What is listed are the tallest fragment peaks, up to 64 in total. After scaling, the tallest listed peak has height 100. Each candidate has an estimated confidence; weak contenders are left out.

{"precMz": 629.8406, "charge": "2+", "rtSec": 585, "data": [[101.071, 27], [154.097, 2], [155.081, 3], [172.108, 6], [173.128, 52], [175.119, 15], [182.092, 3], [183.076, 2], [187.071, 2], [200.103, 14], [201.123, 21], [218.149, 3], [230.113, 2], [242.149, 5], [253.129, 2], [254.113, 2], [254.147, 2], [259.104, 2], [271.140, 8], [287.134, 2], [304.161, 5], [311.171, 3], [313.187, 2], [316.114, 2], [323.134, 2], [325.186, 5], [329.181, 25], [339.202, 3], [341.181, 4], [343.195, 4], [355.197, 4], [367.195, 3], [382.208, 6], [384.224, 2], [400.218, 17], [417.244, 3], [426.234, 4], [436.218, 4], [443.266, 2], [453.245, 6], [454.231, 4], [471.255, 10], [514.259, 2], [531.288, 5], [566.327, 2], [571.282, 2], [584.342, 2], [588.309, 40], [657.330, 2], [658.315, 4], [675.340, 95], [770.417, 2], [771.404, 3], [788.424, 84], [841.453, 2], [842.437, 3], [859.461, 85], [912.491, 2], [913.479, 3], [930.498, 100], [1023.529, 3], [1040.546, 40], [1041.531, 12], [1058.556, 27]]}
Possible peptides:
#1 SLQAALSGNLER: 99%
Chemical formula: C52H91N17O19
Monoisotopic mass: 1257.6677 Da
Matched intensity: 93%
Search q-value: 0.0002
Residues whose order the peaks leave open: S1-L2
Peak identities: 175.119 = y(1) | 304.161 = y(2) | 417.244 = y(3) | 531.288 = y(4) | 588.309 = y(5) | 675.340 = y(6) | 788.424 = y(7) | 859.461 = y(8) | 930.498 = y(9) | 1058.556 = y(10) | 201.123 = b(2) | 329.181 = b(3) | 400.218 = b(4) | 471.255 = b(5) | 584.342 = b(6) | 842.437 = b(9) | 287.134 = y(2)-NH3 | 514.259 = y(4)-NH3 | 571.282 = y(5)-NH3 | 657.330 = y(6)-H2O | 658.315 = y(6)-NH3 | 770.417 = y(7)-H2O | 771.404 = y(7)-NH3 | 841.453 = y(8)-H2O | 912.491 = y(9)-H2O | 913.479 = y(9)-NH3 | 1040.546 = y(10)-H2O | 1041.531 = y(10)-NH3 | 311.171 = b(3)-H2O | 382.208 = b(4)-H2O | 453.245 = b(5)-H2O | 454.231 = b(5)-NH3 | 566.327 = b(6)-H2O | 173.128 = a(2) | 172.108 = internal QA-CO | 200.103 = internal QA | 242.149 = internal LQ | 259.104 = internal SGN | 271.140 = internal QAA | 313.187 = internal LQA | 343.195 = internal AALS | 384.224 = internal LQAA | 101.071 = immonium Q

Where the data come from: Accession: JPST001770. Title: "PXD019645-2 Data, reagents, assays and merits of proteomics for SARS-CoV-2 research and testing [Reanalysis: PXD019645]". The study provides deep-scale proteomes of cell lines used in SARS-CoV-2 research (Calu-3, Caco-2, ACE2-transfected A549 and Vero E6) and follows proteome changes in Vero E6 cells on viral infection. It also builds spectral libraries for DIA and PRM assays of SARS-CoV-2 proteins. Proteins were digested with trypsin. Data acquired on Orbitrap Fusion Lumos.